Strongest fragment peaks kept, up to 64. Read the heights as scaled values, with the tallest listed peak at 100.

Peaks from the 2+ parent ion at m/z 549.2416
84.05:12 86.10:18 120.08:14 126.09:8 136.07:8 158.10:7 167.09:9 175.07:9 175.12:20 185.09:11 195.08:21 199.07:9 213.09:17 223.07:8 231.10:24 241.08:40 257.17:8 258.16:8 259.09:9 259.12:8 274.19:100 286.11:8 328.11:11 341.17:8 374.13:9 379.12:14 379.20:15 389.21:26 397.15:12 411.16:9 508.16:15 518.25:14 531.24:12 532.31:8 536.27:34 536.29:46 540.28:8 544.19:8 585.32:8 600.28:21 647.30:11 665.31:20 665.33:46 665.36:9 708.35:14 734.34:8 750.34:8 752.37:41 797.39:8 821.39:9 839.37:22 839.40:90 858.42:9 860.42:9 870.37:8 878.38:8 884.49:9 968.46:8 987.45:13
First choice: EESSEFDVR (very high)
Modified residues: none | Calculated mass: 1096.4673 Da | Precursor mass error: +1.2 ppm | Bond coverage: 7 of 8 | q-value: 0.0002 | Protein match: Nucleolus and neural progenitor protein (NEPRO, Q6NW34) | Location: 305-313 | Neutral mass: 1096.469 Da
Identified fragments: 84.05: immonium E-H2O, 120.08: immonium F, 175.12: y1, 231.10: a2, 241.08: b2-H2O, 257.17: y2-NH3, 259.09: b2, 274.19: y2, 389.21: y3, 536.29: y4, 544.19: b5-H2O, 665.33: y5, 734.34: y6-H2O, 752.37: y6, 821.39: y7-H2O, 839.40: y7

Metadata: The analysed material came from Homo sapiens. Deep single-shot proteome profiling of a human induced pluripotent stem cell line using a two-meter monolithic silica C18 capillary column without prefractionation. There are no experimental groups; runs appear to be repeated analyses of three samples. The protein sample was treated with trypsin for digestion. Measured on TripleTOF 5600.